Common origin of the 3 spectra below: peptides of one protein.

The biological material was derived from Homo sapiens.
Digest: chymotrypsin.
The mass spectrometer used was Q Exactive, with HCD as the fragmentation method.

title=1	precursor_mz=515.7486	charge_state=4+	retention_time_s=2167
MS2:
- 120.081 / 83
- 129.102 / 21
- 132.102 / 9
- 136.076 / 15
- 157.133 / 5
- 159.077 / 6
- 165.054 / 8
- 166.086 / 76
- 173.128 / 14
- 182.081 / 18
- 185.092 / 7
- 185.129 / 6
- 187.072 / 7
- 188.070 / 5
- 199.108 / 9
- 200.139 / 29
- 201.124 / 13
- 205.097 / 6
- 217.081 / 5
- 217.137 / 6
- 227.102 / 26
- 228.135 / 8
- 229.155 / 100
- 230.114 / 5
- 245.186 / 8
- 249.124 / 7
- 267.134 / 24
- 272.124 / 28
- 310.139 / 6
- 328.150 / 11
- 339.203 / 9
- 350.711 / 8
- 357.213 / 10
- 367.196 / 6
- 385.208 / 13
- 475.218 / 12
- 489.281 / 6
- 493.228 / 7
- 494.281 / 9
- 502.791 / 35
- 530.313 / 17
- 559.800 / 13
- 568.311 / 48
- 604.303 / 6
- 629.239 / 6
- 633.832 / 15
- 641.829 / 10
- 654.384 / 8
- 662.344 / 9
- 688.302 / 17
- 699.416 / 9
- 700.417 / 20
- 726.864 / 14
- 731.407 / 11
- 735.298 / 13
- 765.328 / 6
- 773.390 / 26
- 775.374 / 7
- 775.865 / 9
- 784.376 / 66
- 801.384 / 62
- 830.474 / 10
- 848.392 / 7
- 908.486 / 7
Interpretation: NIGKRHLANMMGEDPETF
Certainty: confident
Marked peaks: 166.086 is y1 | 267.134 is y2 | 493.228 is y4 | 228.135 is b2 | 502.791 is b9^2+ | 568.311 is b10^2+ | 633.832 is b11^2+ | 662.344 is b12^2+ | 726.864 is b13^2+ | 784.376 is b14^2+ | 249.124 is y2-H2O | 475.218 is y4-H2O | 494.281 is b9-NH3^2+ | 559.800 is b10-NH3^2+ | 775.374 is b14-H2O^2+ | 775.865 is b14-NH3^2+ | 200.139 is a2 | 157.133 is internal LA-CO | 159.077 is internal GE-CO | 185.129 is internal LA | 187.072 is internal GE | 199.108 is internal PE-CO | 227.102 is internal PE | 310.139 is internal PET-H2O | 328.150 is internal PET | 120.081 is immonium F

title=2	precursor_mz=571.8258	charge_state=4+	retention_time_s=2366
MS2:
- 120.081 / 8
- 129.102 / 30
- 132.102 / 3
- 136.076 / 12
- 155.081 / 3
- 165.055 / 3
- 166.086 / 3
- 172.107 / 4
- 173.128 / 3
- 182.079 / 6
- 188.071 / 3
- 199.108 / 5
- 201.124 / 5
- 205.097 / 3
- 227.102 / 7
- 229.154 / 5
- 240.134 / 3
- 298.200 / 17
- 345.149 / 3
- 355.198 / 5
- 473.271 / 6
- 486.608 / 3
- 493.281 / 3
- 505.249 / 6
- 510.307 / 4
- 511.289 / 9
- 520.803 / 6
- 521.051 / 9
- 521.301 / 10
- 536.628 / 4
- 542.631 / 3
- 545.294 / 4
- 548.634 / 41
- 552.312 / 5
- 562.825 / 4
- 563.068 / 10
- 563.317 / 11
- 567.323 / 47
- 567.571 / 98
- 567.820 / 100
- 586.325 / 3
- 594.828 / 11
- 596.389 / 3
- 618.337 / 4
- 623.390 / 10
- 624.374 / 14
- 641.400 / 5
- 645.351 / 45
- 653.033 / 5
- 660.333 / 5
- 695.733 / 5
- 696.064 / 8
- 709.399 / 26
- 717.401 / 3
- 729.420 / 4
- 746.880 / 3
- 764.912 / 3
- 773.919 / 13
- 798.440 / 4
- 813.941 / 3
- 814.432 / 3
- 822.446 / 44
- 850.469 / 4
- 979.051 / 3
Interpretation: QAKSLLPEKTVTRDVIGSRW
Certainty: confident
Marked peaks: 205.097 is y1 | 505.249 is y4 | 618.337 is y5 | 717.401 is y6 | 545.294 is y9^2+ | 594.828 is y10^2+ | 645.351 is y11^2+ | 709.399 is y12^2+ | 473.271 is y12^3+ | 773.919 is y13^2+ | 822.446 is y14^2+ | 548.634 is y14^3+ | 586.325 is y15^3+ | 979.051 is y17^2+ | 653.033 is y17^3+ | 695.733 is y18^3+ | 641.400 is b6 | 764.912 is y13-H2O^2+ | 813.941 is y14-NH3^2+ | 510.307 is b5-H2O | 511.289 is b5-NH3 | 623.390 is b6-H2O | 624.374 is b6-NH3 | 850.469 is b8-NH3 | 172.107 is a2 | 567.323 is precursor-H2O^4+ | 567.571 is precursor-NH3^4+ | 173.128 is internal SL-CO | 199.108 is internal PE-CO | 201.124 is internal SL | 227.102 is internal PE | 355.198 is internal PEK | 567.820 is precursor-NH3^4+ 13C | 696.064 is y18^3+ 13C

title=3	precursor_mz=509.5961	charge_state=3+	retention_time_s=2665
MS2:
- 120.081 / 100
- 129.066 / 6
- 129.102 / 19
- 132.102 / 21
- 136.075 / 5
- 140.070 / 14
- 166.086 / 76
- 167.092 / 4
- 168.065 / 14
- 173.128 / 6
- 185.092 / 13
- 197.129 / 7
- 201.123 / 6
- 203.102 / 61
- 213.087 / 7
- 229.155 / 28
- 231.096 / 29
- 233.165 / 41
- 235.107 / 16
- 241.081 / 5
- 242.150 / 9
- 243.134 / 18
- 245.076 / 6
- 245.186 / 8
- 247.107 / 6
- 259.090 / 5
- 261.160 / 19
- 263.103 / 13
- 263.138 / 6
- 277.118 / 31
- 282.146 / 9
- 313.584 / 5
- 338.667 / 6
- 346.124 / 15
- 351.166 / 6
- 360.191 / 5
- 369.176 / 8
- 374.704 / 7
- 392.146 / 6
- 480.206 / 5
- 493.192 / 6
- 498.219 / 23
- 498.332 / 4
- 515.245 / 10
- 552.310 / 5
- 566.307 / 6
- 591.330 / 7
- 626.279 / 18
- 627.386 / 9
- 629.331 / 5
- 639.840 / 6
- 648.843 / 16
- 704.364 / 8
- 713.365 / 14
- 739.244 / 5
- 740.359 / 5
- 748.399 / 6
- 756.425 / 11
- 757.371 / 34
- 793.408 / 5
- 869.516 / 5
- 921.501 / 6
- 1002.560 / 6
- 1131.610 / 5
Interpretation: TEDFIKKQIEEF
Certainty: confident
Marked peaks: 166.086 is y1 | 793.408 is y6 | 921.501 is y7 | 591.330 is y9^2+ | 648.843 is y10^2+ | 713.365 is y11^2+ | 231.096 is b2 | 346.124 is b3 | 493.192 is b4 | 552.310 is b9^2+ | 277.118 is y2-H2O | 639.840 is y10-H2O^2+ | 704.364 is y11-H2O^2+ | 213.087 is b2-H2O | 203.102 is a2 | 233.165 is internal FI-CO | 235.107 is internal DF-CO | 241.081 is internal EE-H2O | 242.150 is internal QI | 243.134 is internal IE | 245.076 is internal ED | 259.090 is internal EE | 261.160 is internal FI | 263.103 is internal DF | 392.146 is internal EDF | 120.081 is immonium F

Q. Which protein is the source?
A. Small ribosomal subunit protein uS9m (MRPS9, P82933).

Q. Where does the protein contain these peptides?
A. TEDFIKKQIEEF (70-81), NIGKRHLANMMGEDPETF (82-99), QAKSLLPEKTVTRDVIGSRW (180-199).

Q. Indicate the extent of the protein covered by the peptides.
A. In residues: 50 of 396, or 13%.